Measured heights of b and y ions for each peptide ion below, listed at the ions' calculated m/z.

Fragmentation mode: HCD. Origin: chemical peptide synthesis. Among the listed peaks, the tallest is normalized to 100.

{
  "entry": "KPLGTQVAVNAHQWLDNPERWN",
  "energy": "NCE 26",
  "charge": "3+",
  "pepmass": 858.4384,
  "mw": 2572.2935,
  "mz": [133.061, 226.155, 608.844, 672.873, 701.337, 747.847, 765.912, 815.379, 822.454, 879.968, 930.406, 936.989, 1043.490, 1079.621, 1118.038, 1174.580, 1223.107, 1229.570],
  "height": [25, 12, 38, 100, 38, 25, 38, 62, 25, 50, 38, 25, 25, 12, 25, 12, 25, 38],
  "ann": ["y1", "b2", "b12 2+", "b13 2+", "y5", "y11 2+", "b14 2+", "y6", "b15 2+", "b16 2+", "y7", "b17 2+", "y8", "b11", "y19 2+", "y20 2+", "y21 2+", "y9"]
}

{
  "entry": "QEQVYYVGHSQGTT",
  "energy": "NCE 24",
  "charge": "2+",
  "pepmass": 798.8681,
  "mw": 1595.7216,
  "mz": [120.066, 221.113, 258.108, 386.167, 406.193, 475.222, 485.235, 493.225, 556.754, 596.275, 606.288, 630.284, 648.299, 660.304, 687.306, 688.815, 734.839, 739.339, 786.374, 811.362, 910.430, 949.437, 967.452, 1104.511, 1112.501, 1191.543, 1211.569, 1319.601, 1339.628, 1376.623, 1468.670],
  "height": [6, 7, 39, 50, 5, 5, 39, 10, 3, 2, 1, 23, 19, 10, 92, 9, 1, 18, 58, 12, 10, 84, 1, 4, 100, 3, 31, 3, 18, 2, 2],
  "ann": ["y1", "y2", "b2", "b3", "y4", "y9 2+", "b4", "y5", "y10 2+", "b10 2+", "y11 2+", "y6", "b5", "b11 2+", "y7", "b12 2+", "y13 2+", "b13 2+", "y8", "b6", "b7", "y9", "b8", "b9", "y10", "b10", "y11", "b11", "y12", "b12", "y13"]
}

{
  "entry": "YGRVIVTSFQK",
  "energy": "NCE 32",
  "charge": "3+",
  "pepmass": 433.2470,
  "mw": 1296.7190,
  "mz": [147.113, 238.634, 255.140, 275.171, 295.176, 305.663, 377.193, 395.235, 422.240, 476.262, 509.272, 567.835, 589.346, 610.320, 688.414, 709.388, 789.462, 876.494],
  "height": [13, 3, 1, 19, 6, 2, 25, 1, 26, 37, 44, 16, 100, 74, 24, 16, 1, 1],
  "ann": ["y1", "b4 2+", "y4 2+", "y2", "b5 2+", "y5 2+", "b3", "b7 2+", "y3", "b4", "y4", "y10 2+", "b5", "y5", "b6", "y6", "b7", "b8"]
}

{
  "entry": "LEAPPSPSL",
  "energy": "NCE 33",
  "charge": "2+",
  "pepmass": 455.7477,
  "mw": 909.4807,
  "mz": [132.102, 219.134, 243.134, 314.171, 316.187, 403.219, 411.224, 500.271, 595.309, 597.324, 779.393],
  "height": [86, 45, 95, 14, 100, 7, 17, 9, 39, 52, 12],
  "ann": ["y1", "y2", "b2", "b3", "y3", "y4", "b4", "y5", "b6", "y6", "b8"]
}

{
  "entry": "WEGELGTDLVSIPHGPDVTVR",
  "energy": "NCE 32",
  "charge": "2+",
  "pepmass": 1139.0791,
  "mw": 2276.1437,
  "mz": [175.119, 316.129, 373.151, 375.235, 474.303, 502.193, 615.277, 686.383, 743.405, 831.944, 880.464, 888.486, 977.516, 981.518, 1001.457, 1090.600, 1100.526, 1177.632, 1276.701, 1389.785, 1504.812, 1605.859, 1662.881, 1775.965],
  "height": [4, 4, 2, 3, 8, 5, 3, 6, 13, 2, 5, 3, 100, 6, 3, 7, 3, 28, 14, 8, 7, 4, 12, 3],
  "ann": ["y1", "b2", "b3", "y3", "y4", "b4", "b5", "y6", "y7", "y16 2+", "y8", "y17 2+", "y9", "y19 2+", "b9", "y10", "b10", "y11", "y12", "y13", "y14", "y15", "y16", "y17"]
}

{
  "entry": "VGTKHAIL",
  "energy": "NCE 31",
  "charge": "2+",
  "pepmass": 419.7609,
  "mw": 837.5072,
  "mz": [132.102, 157.097, 245.186, 258.145, 262.153, 297.672, 341.716, 354.214, 370.227, 386.240, 453.282, 523.299, 581.377, 594.336, 682.425, 707.420, 739.446],
  "height": [25, 14, 12, 1, 7, 26, 2, 9, 12, 4, 18, 12, 9, 100, 6, 13, 29],
  "ann": ["y1", "b2", "y2", "b3", "b5 2+", "b6 2+", "y6 2+", "b7 2+", "y7 2+", "b4", "y4", "b5", "y5", "b6", "y6", "b7", "y7"]
}

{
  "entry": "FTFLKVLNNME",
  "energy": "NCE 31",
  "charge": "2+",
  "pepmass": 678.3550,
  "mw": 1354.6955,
  "mz": [148.060, 249.123, 279.101, 396.192, 539.308, 604.821, 736.439, 847.434, 849.523, 960.518, 963.566, 1077.609, 1107.587],
  "height": [100, 73, 58, 25, 17, 14, 36, 19, 18, 35, 34, 58, 40],
  "ann": ["y1", "b2", "y2", "b3", "b9 2+", "y10 2+", "b6", "y7", "b7", "y8", "b8", "b9", "y9"]
}

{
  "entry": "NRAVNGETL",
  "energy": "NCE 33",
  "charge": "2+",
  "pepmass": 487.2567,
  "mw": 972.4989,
  "mz": [132.102, 233.150, 271.151, 306.664, 342.188, 421.709, 441.257, 555.300, 612.321, 741.364, 842.411],
  "height": [32, 48, 6, 2, 8, 4, 25, 26, 34, 100, 20],
  "ann": ["y1", "y2", "b2", "b6 2+", "b3", "b8 2+", "b4", "b5", "b6", "b7", "b8"]
}

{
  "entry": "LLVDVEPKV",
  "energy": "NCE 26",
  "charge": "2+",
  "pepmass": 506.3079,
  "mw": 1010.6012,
  "mz": [227.175, 246.181, 326.244, 343.234, 393.224, 441.271, 449.766, 472.277, 540.339, 571.345, 669.382, 686.372, 785.440, 898.524],
  "height": [60, 2, 5, 34, 6, 4, 3, 5, 1, 13, 2, 37, 100, 13],
  "ann": ["b2", "y2", "b3", "y3", "y7 2+", "b4", "y8 2+", "y4", "b5", "y5", "b6", "y6", "y7", "y8"]
}

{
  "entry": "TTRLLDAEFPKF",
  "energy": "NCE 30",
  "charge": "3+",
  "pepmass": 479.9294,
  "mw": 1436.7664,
  "mz": [166.086, 196.121, 203.103, 236.648, 269.655, 293.190, 294.181, 350.703, 359.204, 386.222, 391.234, 472.288, 538.302, 585.372, 618.343, 667.345, 668.867, 700.399, 738.382, 771.436, 853.409, 900.479, 1047.547],
  "height": [34, 3, 2, 2, 8, 2, 37, 14, 12, 5, 100, 23, 52, 20, 4, 18, 13, 62, 14, 36, 12, 38, 4],
  "ann": ["y1", "y3 2+", "b2", "b4 2+", "y4 2+", "b5 2+", "y2", "b6 2+", "b3", "b7 2+", "y3", "b4", "y4", "b5", "y10 2+", "y5", "y11 2+", "b6", "y6", "b7", "y7", "b8", "b9"]
}

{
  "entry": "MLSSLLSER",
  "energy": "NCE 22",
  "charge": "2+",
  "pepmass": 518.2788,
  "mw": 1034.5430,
  "mz": [175.119, 245.132, 304.162, 332.164, 391.194, 396.217, 419.196, 452.759, 504.278, 532.280, 617.362, 645.364, 704.394, 791.426, 904.510],
  "height": [2, 42, 2, 7, 11, 3, 2, 3, 23, 5, 9, 3, 12, 100, 12],
  "ann": ["y1", "b2", "y2", "b3", "y3", "y7 2+", "b4", "y8 2+", "y4", "b5", "y5", "b6", "y6", "y7", "y8"]
}

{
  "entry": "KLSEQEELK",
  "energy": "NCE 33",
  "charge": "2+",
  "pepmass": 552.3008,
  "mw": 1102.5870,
  "mz": [147.113, 242.186, 260.197, 329.218, 389.239, 458.261, 518.282, 586.320, 646.341, 715.362, 775.383, 844.405, 862.415, 957.489, 975.499],
  "height": [57, 15, 29, 3, 9, 3, 7, 3, 10, 9, 10, 26, 100, 21, 57],
  "ann": ["y1", "b2", "y2", "b3", "y3", "b4", "y4", "b5", "y5", "b6", "y6", "b7", "y7", "b8", "y8"]
}

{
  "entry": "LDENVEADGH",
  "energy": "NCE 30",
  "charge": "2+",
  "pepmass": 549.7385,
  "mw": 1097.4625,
  "mz": [156.077, 213.098, 229.118, 328.125, 358.161, 399.162, 472.204, 528.205, 571.272, 627.273, 741.316, 870.359, 985.386],
  "height": [19, 34, 82, 32, 24, 52, 13, 100, 17, 64, 44, 48, 51],
  "ann": ["y1", "y2", "b2", "y3", "b3", "y4", "b4", "y5", "b5", "y6", "y7", "y8", "y9"]
}